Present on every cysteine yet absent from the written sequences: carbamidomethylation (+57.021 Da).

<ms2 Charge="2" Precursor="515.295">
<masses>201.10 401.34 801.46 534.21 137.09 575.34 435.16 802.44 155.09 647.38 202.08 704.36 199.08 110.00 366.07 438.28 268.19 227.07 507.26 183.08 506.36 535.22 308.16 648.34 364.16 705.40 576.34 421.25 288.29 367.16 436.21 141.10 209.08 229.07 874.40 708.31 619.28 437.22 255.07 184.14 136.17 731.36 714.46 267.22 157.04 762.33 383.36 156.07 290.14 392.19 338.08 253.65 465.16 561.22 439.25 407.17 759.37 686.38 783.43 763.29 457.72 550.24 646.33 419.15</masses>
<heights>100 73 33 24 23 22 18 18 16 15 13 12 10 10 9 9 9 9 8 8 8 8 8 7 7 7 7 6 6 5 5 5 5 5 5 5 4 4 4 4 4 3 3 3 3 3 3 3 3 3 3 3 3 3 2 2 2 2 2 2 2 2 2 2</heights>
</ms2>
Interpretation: DLPEHAVLK(+8), 99%
Modified residues: a heavy SILAC label on K9 | Share of listed intensity explained: 61% | Bond coverage: 7 of 8
Fragment ions: 110.00: imm. H | 137.09: y1-H2O+ | 155.09: y1+ | 201.10: a2+ | 229.07: b2+ | 268.19: y2+ | 308.16: b3-H2O+ | 401.34: y7++ | 421.25: y4-NH3+ | 438.28: y4+ | 439.25: y4+ 13C | 457.72: y8++ | 507.26: prec-NH3++ | 575.34: y5+ | 576.34: y5+ 13C | 686.38: y6-H2O+ | 704.36: y6+ | 705.40: y6+ 13C | 762.33: b7+ | 783.43: y7-H2O+ | 801.46: y7+ | 802.44: y7+ 13C

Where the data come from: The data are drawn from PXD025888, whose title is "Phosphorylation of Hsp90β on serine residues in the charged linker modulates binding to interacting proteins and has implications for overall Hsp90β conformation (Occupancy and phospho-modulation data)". The sample was prepared from Homo sapiens. Mass spectrometer used: Orbitrap Fusion. The fragment scans are low resolution (about ±0.5 m/z).